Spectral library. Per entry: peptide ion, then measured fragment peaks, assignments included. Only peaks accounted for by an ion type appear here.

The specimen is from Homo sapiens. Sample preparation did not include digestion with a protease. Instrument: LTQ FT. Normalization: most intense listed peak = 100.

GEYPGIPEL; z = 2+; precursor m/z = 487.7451
(132.102, 14) "y1";(136.075, 56) "imm(Y)";(155.081, 6) "internal PG";(159.076, 11) "a2";(187.071, 9) "b2";
(199.107, 16) "internal PE-28";(227.102, 52) "internal PE";(243.134, 17) "y2-18";(261.144, 5) "y2";(268.165, 11) "internal PGI";
(318.145, 4) "internal YPG";(340.185, 9) "y3-18";(350.134, 7) "b3";(358.197, 100) "y3";(431.227, 13) "internal YPGI";
(447.183, 4) "b4";(471.282, 3) "y4";(494.259, 4) "internal PGIPE";(589.296, 19) "a6";(599.282, 4) "b6-18";
(617.293, 23) "b6";(625.353, 19) "y6";(788.416, 5) "y7"
Assignment confidence: secure

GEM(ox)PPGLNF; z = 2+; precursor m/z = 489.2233
(120.080, 100) "imm(F)";(159.076, 12) "a2";(166.086, 59) "y1";(187.072, 15) "b2";(263.103, 12) "y2-17";
(365.219, 14) "internal PPGL";(479.260, 20) "internal PPGLN";(547.284, 11) "y5";(585.233, 31) "b6";(644.341, 75) "y6";
(698.318, 51) "b7";(748.362, 22) "b8-64";(812.358, 25) "b8"
Assignment confidence: secure

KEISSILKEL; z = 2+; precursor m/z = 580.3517
(132.102, 4) "y1";(240.134, 3) "b2-18";(243.133, 13) "y2-18";(389.240, 4) "y3";(658.380, 5) "b6";
(771.459, 9) "b7";(899.560, 5) "b8";(902.560, 2) "y8";(1028.596, 22) "b9";(1031.602, 5) "y9";
(1159.694, 100) "prec"
Assignment confidence: secure

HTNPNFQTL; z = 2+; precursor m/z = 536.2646
(110.071, 28) "imm(H)";(120.080, 75) "imm(F)";(132.102, 17) "y1";(215.139, 32) "y2-18";(233.149, 81) "y2";
(239.114, 24) "b2";(353.156, 54) "b3";(356.164, 42) "b6^2";(461.712, 25) "b8-18^2";(564.253, 76) "b5";
(711.318, 94) "b6";(821.367, 22) "b7-18";(822.352, 19) "b7-17";(839.379, 100) "b7";(940.427, 62) "b8"
Assignment confidence: secure

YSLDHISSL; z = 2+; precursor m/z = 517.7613
(132.102, 25) "y1";(136.075, 100) "imm(Y)";(219.134, 31) "y2";(223.107, 45) "a2";(251.102, 32) "b2";
(366.177, 12) "internal LDH";(443.205, 7) "b8-18^2";(453.208, 10) "internal SLDH";(556.309, 5) "y5";(588.272, 5) "a5";
(616.271, 8) "b5";(653.326, 13) "y6-18";(671.332, 10) "y6";(701.364, 6) "a6";(729.358, 17) "b6";
(784.418, 46) "y7";(798.377, 8) "b7-18";(816.391, 29) "b7";(853.443, 11) "y8-18";(871.451, 65) "y8";
(885.407, 17) "b8-18";(903.411, 8) "b8"
Assignment confidence: secure